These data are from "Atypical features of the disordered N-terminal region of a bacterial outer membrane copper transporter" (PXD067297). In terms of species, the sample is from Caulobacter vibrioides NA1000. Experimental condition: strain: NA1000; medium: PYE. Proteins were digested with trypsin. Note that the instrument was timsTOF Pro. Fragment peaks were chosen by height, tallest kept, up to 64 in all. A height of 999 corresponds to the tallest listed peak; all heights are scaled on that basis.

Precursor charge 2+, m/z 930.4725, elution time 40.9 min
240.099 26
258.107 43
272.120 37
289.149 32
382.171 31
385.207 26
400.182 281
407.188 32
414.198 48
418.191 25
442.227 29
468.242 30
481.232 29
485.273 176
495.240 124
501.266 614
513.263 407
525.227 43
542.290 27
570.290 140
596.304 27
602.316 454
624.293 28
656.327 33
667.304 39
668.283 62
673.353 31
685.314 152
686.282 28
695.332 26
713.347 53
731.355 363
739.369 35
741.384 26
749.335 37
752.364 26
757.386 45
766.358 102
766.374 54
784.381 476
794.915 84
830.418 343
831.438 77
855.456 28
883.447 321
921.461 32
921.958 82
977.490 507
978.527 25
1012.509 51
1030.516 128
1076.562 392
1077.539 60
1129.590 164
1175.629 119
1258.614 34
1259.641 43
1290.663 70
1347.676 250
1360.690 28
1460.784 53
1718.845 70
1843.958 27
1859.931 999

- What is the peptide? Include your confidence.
  AAEQLGDVVFVETPEAGK (99%)

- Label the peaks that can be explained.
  {"int. EQ-18": 240.10, "int. EQ": 258.11, "b_3": 272.12, "b_4-18": 382.17, "int. LGDV": 385.21, "b_4": 400.18, "int. QLGD": 414.20, "int. AEQL": 442.23, "a_5": 485.27, "y_5": 501.27, "b_5": 513.26, "a_6": 542.29, "b_6": 570.29, "y_6": 602.32, "b_7-18": 667.30, "b_7-17": 668.28, "b_7": 685.31, "y_7-18": 713.35, "y_7": 731.36, "b_8-18": 766.37, "b_8": 784.38, "y_15^2": 794.92, "y_8": 830.42, "a_9": 855.46, "b_9": 883.45, "precursor-18^2": 921.46, "precursor-17^2": 921.96, "y_9": 977.49, "b_10-18": 1012.51, "b_10": 1030.52, "y_10": 1076.56, "b_11": 1129.59, "y_11": 1175.63, "b_12": 1258.61, "y_12": 1290.66, "y_13": 1347.68, "y_14": 1460.78, "precursor": 1859.93}